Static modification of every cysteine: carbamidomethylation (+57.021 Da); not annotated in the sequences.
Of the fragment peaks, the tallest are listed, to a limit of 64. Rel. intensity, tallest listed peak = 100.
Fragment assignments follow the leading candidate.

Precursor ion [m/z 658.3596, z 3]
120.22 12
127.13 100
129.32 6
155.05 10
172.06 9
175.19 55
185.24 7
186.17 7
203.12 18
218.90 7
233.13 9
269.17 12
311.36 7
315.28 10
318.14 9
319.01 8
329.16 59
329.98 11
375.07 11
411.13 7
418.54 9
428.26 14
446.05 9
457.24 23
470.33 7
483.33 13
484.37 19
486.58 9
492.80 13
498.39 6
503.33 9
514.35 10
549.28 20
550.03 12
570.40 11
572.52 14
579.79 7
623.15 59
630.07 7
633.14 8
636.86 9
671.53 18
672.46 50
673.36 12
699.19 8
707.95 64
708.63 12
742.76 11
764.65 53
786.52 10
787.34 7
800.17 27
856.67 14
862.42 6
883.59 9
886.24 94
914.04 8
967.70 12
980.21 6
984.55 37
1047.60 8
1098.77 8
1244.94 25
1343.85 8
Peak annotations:
y1: 175.19
y3: 329.16
y4: 457.24
y5: 570.40
y6: 671.53
y7: 742.76
y8: 856.67
y9: 984.55
y9++: 492.80
y10++: 549.28
y11: 1244.94
y11++: 623.15
y12: 1343.85
y12++: 672.46
y13++: 707.95
y14++: 764.65
y15++: 800.17
y17++: 886.24
b2: 203.12
b4: 375.07
b5: 446.05
y3-H2O: 311.36
y13-H2O++: 699.19
b2-H2O: 185.24
b5-H2O: 428.26
b10-H2O++: 486.58
b17-H2O++: 862.42
immonium F: 120.22
Assignment: AMGDALAVFLQNATLKPGR (99%)
PTMs: none; Chemical formula: C87H145N25O25S; Theoretical neutral mass: 1972.0564 Da; Bonds covered: 15 of 18; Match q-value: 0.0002; Precursor neutral mass: 1972.057 Da; Residues the ladder does not order: A1-M2, G3-D4, P17-G18

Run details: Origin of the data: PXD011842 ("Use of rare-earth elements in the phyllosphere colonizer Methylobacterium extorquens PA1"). The analysed material came from Methylorubrum extorquens PA1. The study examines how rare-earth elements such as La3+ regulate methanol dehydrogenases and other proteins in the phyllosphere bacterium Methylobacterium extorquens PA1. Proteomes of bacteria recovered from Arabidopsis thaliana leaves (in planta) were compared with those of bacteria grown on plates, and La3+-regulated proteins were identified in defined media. The sample: strain: PA1; material: bacterial cells. The protein sample was treated with trypsin for digestion. The fragmentation method was HCD, and the measurements were made on Orbitrap Fusion. MS2 resolution: low (0.5 m/z tolerance).